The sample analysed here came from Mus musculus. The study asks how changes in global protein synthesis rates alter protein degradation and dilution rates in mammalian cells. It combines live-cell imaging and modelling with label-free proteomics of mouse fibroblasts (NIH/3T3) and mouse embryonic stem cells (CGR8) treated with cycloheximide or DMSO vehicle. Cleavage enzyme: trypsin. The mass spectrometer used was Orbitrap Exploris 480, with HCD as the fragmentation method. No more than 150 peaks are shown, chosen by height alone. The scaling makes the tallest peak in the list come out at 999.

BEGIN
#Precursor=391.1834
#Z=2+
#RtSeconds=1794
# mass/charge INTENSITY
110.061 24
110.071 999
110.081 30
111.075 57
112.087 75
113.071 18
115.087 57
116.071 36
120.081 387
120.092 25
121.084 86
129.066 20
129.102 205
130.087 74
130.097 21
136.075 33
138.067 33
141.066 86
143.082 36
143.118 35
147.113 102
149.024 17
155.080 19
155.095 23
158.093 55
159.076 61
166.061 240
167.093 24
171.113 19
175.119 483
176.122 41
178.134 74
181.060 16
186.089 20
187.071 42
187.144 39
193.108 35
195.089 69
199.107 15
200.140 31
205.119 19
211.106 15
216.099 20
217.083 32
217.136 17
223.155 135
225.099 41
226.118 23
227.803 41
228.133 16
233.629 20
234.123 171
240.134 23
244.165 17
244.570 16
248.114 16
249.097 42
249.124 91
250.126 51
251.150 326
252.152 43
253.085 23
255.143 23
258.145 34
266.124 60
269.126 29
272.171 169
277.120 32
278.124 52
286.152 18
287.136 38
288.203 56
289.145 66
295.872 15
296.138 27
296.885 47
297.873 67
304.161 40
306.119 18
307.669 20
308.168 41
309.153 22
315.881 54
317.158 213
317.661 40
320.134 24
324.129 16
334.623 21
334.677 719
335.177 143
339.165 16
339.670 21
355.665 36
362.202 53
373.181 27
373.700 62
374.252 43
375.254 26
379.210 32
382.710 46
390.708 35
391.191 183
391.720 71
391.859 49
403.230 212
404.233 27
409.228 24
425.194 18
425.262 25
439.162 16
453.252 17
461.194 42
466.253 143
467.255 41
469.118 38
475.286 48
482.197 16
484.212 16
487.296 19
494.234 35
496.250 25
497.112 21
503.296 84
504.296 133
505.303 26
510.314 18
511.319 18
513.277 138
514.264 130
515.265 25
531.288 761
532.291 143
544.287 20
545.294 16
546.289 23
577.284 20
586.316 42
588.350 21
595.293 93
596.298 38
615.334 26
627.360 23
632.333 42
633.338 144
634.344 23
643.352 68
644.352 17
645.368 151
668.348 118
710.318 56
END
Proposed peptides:
#1 ADEGHPR | 99%
Calculated mass: 780.3515 Da; Share of listed intensity explained: 24%; Cleavages seen: 6 of 6; Species: Mus musculus; Cleavage: one end was not made by the enzyme; Order not fixed by the main ion series: none
Annotation:
- imm H, 110.071
- y1, 175.119
- y2, 272.171
- y4, 466.253
- y5, 595.293
- imm R-NH3, 112.087
- y5-H2O^2, 289.145
- a2, 159.076
- imm H isotope, 111.075
- y6, 710.318
- y1-NH3, 158.093
- b2, 187.071
- y1 isotope, 176.122
- y4 isotope, 467.255
- y5 isotope, 596.298
- y6^2, 355.665
- y3, 409.228
- y2-NH3, 255.143
- y4^2, 233.629
- y5-H2O, 577.284
- internal EGH-H2O, 306.119
- internal EGH, 324.129